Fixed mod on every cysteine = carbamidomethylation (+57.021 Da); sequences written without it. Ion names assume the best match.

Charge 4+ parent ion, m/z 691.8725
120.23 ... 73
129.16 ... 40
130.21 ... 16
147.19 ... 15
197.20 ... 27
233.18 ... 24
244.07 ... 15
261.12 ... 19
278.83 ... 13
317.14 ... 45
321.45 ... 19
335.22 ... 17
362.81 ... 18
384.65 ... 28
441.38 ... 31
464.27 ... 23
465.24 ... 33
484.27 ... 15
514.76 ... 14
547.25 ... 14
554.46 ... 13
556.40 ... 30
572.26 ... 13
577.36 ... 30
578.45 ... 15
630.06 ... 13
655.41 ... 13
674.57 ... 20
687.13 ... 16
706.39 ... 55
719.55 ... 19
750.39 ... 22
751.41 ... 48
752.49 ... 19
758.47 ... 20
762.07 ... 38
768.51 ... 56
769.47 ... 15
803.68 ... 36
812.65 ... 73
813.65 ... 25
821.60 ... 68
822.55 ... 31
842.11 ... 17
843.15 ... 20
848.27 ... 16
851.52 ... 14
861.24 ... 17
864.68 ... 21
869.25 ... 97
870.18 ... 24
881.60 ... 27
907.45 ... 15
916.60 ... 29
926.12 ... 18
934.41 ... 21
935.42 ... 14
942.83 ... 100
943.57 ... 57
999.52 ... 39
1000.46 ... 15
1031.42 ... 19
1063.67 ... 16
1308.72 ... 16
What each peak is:
120.23  immonium F
129.16  y_1-H2O or b_2(2+)
147.19  y_1
317.14  y_3
335.22  b_6(2+)
441.38  b_8(2+)
464.27  y_4
514.76  b_9(2+)
554.46  b_5-H2O
572.26  b_5
577.36  y_5
578.45  y_5 iso1
706.39  y_6
750.39  b_7-H2O
751.41  b_7-NH3
752.49  b_7-NH3 iso1
762.07  y_13(2+)
768.51  b_7
769.47  b_7 iso1
812.65  y_14(2+)
821.60  y_7
822.55  y_7 iso1
851.52  b_15(2+)
869.25  y_15(2+)
881.60  b_8
934.41  y_8
935.42  y_8 iso1
942.83  y_16(2+)
999.52  y_17(2+)
1063.67  y_9
Interpretation: QKSDLPVIFLTSKDEEIDELFGLK
ID confidence: high, 99%
Other possibilities: none
PTMs: none
Calculated mass: 2763.4582 Da
Error: +1.0 ppm
Backbone bonds with an ion: 15 of 23
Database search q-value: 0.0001
Organism: Methylorubrum extorquens
Neutral mass: 2763.461 Da

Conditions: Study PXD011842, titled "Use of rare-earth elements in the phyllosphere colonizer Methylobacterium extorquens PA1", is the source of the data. Organism(s): Methylorubrum extorquens PA1. The sample: strain: PA1; material: bacterial cells. Enzymatic digestion was performed using trypsin. The peptide ions were fragmented by HCD; the mass spectrometer was Orbitrap Fusion. MS2 resolution: low (0.5 m/z tolerance).